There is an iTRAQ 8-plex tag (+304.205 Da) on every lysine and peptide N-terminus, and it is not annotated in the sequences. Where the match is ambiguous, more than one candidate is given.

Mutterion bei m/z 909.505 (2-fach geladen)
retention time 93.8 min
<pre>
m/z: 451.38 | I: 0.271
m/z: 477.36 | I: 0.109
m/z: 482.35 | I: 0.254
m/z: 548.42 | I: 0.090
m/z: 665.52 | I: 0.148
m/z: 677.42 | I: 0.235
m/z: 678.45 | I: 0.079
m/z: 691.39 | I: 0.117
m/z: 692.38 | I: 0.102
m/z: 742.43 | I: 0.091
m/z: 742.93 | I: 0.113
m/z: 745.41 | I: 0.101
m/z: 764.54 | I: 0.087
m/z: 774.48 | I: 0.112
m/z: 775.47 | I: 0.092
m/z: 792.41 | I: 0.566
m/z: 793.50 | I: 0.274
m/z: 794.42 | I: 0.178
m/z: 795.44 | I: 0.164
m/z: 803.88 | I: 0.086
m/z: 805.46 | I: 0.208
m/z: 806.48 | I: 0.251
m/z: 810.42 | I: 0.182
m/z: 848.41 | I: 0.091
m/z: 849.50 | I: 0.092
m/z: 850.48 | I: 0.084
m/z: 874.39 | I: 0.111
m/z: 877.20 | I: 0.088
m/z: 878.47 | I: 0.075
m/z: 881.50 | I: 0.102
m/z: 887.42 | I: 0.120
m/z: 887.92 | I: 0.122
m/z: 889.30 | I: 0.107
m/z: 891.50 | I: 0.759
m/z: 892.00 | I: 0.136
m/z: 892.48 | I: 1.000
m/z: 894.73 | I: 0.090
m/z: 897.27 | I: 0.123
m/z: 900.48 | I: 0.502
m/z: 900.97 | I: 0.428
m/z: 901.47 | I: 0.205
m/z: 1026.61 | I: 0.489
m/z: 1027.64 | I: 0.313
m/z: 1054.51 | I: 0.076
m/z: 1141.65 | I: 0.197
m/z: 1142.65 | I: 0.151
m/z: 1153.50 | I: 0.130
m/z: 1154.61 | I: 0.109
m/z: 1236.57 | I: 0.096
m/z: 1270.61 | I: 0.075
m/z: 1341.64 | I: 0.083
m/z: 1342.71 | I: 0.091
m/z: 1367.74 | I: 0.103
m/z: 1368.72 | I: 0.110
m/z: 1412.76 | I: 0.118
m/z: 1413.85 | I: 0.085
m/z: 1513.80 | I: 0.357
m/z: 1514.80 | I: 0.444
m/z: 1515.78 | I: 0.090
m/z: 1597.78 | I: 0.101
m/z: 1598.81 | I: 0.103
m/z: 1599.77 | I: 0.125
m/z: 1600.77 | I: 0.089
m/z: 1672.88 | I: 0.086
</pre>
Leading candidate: TAAEN[+0.9840]DFVTLK, probability 0.99
Formula: C67[13C]14H132N18[15N]2O26; Theoretical neutral mass: 1817.0032 Da; From protein: Keratin, type II cytoskeletal 2 epidermal (KRT2, P35908); Neutral mass: 1816.995 Da; Residues the ladder does not order: D6-F7, T9-L10
Explained peaks:
<pre>
m/z: 451.38 | I: 0.271 y1
m/z: 477.36 | I: 0.109 b2
m/z: 482.35 | I: 0.254 ?
m/z: 548.42 | I: 0.090 b3
m/z: 665.52 | I: 0.148 y3
m/z: 677.42 | I: 0.235 b4
m/z: 678.45 | I: 0.079 b4 isotope
m/z: 691.39 | I: 0.117 ?
m/z: 692.38 | I: 0.102 ?
m/z: 742.43 | I: 0.091 ?
m/z: 742.93 | I: 0.113 ?
m/z: 745.41 | I: 0.101 ?
m/z: 764.54 | I: 0.087 y4
m/z: 774.48 | I: 0.112 b5-18
m/z: 775.47 | I: 0.092 ?
m/z: 792.41 | I: 0.566 b5
m/z: 793.50 | I: 0.274 b5 isotope
m/z: 794.42 | I: 0.178 ?
m/z: 795.44 | I: 0.164 ?
m/z: 803.88 | I: 0.086 ?
m/z: 805.46 | I: 0.208 ?
m/z: 806.48 | I: 0.251 ?
m/z: 810.42 | I: 0.182 ?
m/z: 848.41 | I: 0.091 ?
m/z: 849.50 | I: 0.092 ?
m/z: 850.48 | I: 0.084 ?
m/z: 874.39 | I: 0.111 ?
m/z: 877.20 | I: 0.088 ?
m/z: 878.47 | I: 0.075 ?
m/z: 881.50 | I: 0.102 ?
m/z: 887.42 | I: 0.120 ?
m/z: 887.92 | I: 0.122 ?
m/z: 889.30 | I: 0.107 ?
m/z: 891.50 | I: 0.759 ?
m/z: 892.00 | I: 0.136 ?
m/z: 892.48 | I: 1.000 ?
m/z: 894.73 | I: 0.090 ?
m/z: 897.27 | I: 0.123 ?
m/z: 900.48 | I: 0.502 parent-18^2+
m/z: 900.97 | I: 0.428 ?
m/z: 901.47 | I: 0.205 ?
m/z: 1026.61 | I: 0.489 y6
m/z: 1027.64 | I: 0.313 y6 isotope
m/z: 1054.51 | I: 0.076 b7
m/z: 1141.65 | I: 0.197 y7
m/z: 1142.65 | I: 0.151 y7 isotope
m/z: 1153.50 | I: 0.130 b8
m/z: 1154.61 | I: 0.109 b8 isotope
m/z: 1236.57 | I: 0.096 b9-18
m/z: 1270.61 | I: 0.075 y8
m/z: 1341.64 | I: 0.083 y9
m/z: 1342.71 | I: 0.091 ?
m/z: 1367.74 | I: 0.103 b10
m/z: 1368.72 | I: 0.110 b10 isotope
m/z: 1412.76 | I: 0.118 y10
m/z: 1413.85 | I: 0.085 y10 isotope
m/z: 1513.80 | I: 0.357 ?
m/z: 1514.80 | I: 0.444 ?
m/z: 1515.78 | I: 0.090 ?
m/z: 1597.78 | I: 0.101 ?
m/z: 1598.81 | I: 0.103 ?
m/z: 1599.77 | I: 0.125 ?
m/z: 1600.77 | I: 0.089 ?
m/z: 1672.88 | I: 0.086 ?
</pre>

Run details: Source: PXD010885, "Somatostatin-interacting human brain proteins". The sample derives from Homo sapiens. Protease for the digest: trypsin. Setup: Orbitrap Fusion ETD, CID. Fragments were measured at unit resolution, so match them within 0.5 m/z.